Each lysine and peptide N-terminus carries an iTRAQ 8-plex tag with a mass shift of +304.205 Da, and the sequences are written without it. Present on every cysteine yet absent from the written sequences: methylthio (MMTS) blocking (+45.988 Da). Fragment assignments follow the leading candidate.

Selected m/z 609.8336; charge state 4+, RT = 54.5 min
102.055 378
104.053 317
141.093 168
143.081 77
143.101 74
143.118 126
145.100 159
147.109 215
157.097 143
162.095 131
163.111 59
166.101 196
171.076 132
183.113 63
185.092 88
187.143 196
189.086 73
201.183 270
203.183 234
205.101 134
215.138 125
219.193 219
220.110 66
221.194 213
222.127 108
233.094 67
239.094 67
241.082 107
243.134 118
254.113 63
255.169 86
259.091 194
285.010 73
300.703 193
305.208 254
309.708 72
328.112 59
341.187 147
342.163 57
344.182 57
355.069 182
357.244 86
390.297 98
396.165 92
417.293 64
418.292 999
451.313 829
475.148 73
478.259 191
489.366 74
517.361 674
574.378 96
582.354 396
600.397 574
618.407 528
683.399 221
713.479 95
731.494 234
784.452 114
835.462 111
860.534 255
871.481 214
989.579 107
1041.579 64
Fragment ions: {"102.06": "imm E", "104.05": "imm M", "171.08": "int ST-18", "187.14": "int TL-28", "189.09": "int ST", "205.10": "int TM-28", "215.14": "int TL", "233.09": "int TM", "241.08": "int EE-18", "243.13": "int LE", "259.09": "int EE", "305.21": "intact tag", "344.18": "int TLE", "390.30": "a1", "418.29": "b1", "451.31": "y1", "489.37": "a2", "517.36": "b2", "582.35": "y2", "600.40": "b3-18", "618.41": "b3", "683.40": "y3", "713.48": "b4-18", "731.49": "b4", "784.45": "y4", "860.53": "b5", "871.48": "y5", "989.58": "b6", "1041.58": "y7"}
Possible peptides:
* LVTLEESSTMGISTTMK [50%]
* LVTLEETSSMGISTTMK [50%]
Neutral mass: 2435.305 Da

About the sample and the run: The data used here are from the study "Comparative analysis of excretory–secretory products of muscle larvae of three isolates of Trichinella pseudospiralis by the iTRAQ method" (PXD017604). Sample species: Trichinella pseudospiralis. Recorded for this sample: material: excretory-secretory products of muscle larvae; time: muscle larva stage; isolates mixed: USA, Australia, Russia (2 channels each). For digestion, trypsin was used. Recorded on Q Exactive.